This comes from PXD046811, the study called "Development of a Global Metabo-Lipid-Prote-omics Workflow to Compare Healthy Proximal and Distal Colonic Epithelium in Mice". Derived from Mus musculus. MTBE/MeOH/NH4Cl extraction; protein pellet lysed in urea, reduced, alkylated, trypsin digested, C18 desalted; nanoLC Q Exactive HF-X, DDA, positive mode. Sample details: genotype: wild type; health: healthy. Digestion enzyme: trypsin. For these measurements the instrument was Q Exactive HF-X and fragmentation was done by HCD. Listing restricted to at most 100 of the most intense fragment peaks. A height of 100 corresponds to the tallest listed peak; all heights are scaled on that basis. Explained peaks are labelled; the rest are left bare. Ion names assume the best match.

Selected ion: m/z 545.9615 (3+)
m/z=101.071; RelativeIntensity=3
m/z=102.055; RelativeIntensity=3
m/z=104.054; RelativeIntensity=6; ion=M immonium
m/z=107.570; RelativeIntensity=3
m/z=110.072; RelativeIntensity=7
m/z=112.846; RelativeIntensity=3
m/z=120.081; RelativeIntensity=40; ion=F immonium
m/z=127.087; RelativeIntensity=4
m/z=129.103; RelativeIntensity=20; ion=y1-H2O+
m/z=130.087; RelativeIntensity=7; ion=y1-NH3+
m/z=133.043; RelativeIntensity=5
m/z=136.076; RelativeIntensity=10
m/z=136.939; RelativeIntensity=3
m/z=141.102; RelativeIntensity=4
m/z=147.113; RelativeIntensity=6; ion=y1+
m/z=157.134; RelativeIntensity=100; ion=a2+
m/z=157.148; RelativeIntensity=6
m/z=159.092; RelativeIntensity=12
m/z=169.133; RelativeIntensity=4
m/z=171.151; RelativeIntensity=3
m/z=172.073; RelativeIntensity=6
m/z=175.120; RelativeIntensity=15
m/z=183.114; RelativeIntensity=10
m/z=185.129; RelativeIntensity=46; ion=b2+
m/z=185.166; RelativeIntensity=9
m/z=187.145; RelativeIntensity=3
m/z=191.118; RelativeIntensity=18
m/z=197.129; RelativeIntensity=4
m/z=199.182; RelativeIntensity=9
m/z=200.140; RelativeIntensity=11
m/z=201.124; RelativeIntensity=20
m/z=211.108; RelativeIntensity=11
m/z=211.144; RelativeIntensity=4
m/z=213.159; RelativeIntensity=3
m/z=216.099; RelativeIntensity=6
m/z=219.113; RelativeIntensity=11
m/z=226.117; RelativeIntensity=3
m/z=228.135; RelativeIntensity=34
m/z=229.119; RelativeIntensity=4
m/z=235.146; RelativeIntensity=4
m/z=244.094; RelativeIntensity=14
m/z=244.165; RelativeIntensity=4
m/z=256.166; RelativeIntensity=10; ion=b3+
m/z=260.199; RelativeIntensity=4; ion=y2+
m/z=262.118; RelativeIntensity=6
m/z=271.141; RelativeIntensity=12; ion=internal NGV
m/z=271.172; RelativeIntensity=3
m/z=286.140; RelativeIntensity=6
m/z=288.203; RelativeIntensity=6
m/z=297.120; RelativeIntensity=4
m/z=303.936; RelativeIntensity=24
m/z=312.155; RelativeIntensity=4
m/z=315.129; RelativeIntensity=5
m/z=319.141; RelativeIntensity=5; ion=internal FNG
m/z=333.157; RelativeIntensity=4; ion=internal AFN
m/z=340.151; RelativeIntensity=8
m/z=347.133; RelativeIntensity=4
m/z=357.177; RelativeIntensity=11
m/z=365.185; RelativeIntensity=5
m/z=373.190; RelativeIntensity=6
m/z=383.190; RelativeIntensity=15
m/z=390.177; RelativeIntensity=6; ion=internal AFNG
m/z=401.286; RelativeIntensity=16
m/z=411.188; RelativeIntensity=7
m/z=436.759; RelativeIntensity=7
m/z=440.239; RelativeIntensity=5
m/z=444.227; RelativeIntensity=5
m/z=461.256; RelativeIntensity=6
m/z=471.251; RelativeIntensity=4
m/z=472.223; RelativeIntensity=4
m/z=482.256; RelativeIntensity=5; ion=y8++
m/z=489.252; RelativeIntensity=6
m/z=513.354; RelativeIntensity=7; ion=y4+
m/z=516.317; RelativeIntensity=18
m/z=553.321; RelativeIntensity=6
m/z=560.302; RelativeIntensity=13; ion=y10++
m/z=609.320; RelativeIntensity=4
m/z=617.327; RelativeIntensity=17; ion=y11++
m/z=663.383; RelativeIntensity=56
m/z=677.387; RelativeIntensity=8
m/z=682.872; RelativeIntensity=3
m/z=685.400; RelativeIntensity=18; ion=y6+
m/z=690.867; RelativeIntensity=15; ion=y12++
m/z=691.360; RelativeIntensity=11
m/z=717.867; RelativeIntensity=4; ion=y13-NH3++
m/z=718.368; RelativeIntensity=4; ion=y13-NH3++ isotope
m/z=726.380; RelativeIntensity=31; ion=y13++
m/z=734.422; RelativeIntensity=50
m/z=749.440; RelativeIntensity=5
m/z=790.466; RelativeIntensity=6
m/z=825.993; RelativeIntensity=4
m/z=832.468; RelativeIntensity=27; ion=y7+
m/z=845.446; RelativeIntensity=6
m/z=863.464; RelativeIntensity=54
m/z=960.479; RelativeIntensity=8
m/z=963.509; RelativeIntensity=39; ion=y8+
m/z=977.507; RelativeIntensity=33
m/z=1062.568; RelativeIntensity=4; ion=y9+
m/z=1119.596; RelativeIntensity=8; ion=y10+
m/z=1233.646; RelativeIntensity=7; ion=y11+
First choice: ALAFNGVMFGDRPLK
Confidence in the match: near certain
Modifications: none
Calculated mass: 1634.8603 Da
Mass error: +1.5 ppm
Matched intensity: 40%
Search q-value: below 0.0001
Residues the ladder does not order: A1-L2, G10-D11, R12-P13
Further peaks fit a co-eluting peptide: INEAFDLLR, 2+, precursor 545.80. Ions: y1+ at 175.120, b2+ at 228.135, y2+ at 288.203, b3+ at 357.177, y3+ at 401.286, y4+ at 516.317, y5+ at 663.383, y6+ at 734.422, y7+ at 863.464, y8+ at 977.507